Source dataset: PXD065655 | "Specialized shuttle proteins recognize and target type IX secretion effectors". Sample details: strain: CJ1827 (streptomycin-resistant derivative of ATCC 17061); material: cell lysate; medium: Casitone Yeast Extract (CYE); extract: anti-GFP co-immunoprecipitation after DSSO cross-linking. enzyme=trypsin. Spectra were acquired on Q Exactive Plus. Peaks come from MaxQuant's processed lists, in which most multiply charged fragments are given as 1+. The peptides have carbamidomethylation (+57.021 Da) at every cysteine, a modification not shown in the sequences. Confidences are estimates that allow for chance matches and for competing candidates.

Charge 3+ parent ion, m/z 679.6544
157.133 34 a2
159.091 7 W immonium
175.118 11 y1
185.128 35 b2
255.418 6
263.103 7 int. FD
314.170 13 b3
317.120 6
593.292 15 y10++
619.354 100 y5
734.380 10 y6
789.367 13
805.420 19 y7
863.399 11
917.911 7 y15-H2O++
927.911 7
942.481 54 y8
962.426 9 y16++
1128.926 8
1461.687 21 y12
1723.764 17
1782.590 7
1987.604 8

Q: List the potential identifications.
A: LAEFDFEGWHADPYIAR, 99%

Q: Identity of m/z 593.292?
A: You are looking at y10++ at m/z 593.292, which corresponds to the last 10 residues (GWHADPYIAR), charge 2+.